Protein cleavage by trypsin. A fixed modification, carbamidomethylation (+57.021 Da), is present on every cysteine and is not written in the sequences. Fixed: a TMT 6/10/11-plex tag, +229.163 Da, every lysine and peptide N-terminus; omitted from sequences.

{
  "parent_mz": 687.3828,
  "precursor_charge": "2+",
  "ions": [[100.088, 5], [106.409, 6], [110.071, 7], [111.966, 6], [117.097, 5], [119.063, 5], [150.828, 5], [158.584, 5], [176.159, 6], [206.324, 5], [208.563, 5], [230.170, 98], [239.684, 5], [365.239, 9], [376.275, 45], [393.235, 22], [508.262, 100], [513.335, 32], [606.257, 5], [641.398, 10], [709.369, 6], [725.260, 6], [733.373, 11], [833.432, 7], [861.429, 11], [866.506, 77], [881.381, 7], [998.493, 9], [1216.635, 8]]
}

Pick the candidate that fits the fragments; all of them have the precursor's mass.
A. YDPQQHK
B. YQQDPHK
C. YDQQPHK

Choose A, YDPQQHK.

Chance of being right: 98%
Fragment annotation: 110.07: immonium H, 230.17: tag ion, 365.24: a1, 376.28: y1, 393.24: b1, 508.26: b2, 513.34: y2, 641.40: y3, 733.37: b4, 833.43: a5, 861.43: b5, 866.51: y5, 998.49: b6